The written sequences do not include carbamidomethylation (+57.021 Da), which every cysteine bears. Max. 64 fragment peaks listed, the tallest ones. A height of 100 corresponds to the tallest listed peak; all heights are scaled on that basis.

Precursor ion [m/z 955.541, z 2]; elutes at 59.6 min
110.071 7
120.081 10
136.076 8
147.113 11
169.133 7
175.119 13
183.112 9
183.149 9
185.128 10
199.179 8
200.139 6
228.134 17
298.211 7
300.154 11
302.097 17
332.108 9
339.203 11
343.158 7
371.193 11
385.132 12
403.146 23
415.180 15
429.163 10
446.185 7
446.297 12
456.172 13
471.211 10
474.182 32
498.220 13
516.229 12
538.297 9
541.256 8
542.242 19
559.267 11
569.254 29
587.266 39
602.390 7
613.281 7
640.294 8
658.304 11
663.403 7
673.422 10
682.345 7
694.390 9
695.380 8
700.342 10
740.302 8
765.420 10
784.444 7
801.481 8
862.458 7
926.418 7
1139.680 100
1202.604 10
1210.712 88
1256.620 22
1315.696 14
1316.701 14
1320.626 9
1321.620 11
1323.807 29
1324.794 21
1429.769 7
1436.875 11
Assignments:
147.11 → y1+
446.30 → y4+
602.39 → y6+
673.42 → y7+
801.48 → y8+
1139.68 → y11+
1210.71 → y12+
1323.81 → y13+
1436.88 → y14+
403.15 → b4+
474.18 → b5+
587.27 → b6+
700.34 → b7+
385.13 → b4-H2O+
456.17 → b5-H2O+
569.25 → b6-H2O+
682.35 → b7-H2O+
446.19 → a5+
185.13 → int AL
228.13 → int AGV
298.21 → int ALI
300.15 → int DAL
302.10 → int DDA
332.11 → int TDD
339.20 → int PLQ
415.18 → int DDAL
538.30 → int PLQQA
Plausible peptides:
* ATDDALIAPLQQAGVSVLK 90%
Modified residues: none | Formula: C84H144N22O28 | Monoisotopic mass: 1909.0520 Da | Explained intensity: 60% | Bonds covered: 10 of 18 | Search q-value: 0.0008 | Observed mass: 1909.067 Da | Order not shown by the fragments: A1-D4, P9-Q11, G14-V15, S16-L18

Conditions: Enzyme used for proteolysis: trypsin. Recorded with HCD fragmentation (instrument: Q Exactive).